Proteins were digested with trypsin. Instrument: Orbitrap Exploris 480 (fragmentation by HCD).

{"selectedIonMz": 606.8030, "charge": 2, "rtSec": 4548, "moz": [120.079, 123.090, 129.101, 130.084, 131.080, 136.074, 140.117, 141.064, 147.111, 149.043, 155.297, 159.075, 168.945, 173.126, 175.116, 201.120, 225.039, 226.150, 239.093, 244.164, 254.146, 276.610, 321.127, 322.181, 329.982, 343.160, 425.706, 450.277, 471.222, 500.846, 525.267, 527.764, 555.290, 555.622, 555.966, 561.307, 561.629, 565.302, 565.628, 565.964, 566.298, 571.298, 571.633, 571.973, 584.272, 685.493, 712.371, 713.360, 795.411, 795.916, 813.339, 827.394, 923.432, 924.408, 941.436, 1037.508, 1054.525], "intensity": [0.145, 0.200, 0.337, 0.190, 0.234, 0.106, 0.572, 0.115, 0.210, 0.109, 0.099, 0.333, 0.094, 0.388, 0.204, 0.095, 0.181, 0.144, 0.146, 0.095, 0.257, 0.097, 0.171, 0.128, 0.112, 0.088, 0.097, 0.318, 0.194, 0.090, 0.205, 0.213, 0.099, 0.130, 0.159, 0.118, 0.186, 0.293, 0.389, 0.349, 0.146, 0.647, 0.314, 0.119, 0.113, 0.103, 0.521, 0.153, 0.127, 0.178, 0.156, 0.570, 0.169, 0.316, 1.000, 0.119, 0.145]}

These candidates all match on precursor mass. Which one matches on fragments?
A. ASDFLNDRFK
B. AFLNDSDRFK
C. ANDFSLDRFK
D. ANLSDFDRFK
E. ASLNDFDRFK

The peptide is ASLNDFDRFK (E).

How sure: 99%
Annotated peaks: 120.079 [Imm-F] | 129.101 [y1-H2O] | 130.084 [y1-NH3] | 131.080 [a2] | 141.064 [b2-H2O] | 147.111 [y1] | 159.075 [b2] | 173.126 [internal SL-CO] | 201.120 [internal SL] | 244.164 [a3] | 254.146 [b3-H2O] | 343.160 [internal LND] | 450.277 [y3] | 471.222 [y7++] | 527.764 [y8++] | 565.302 [y4] | 712.371 [y5] | 827.394 [y6] | 923.432 [y7-H2O] | 924.408 [y7-NH3] | 941.436 [y7] | 1054.525 [y8]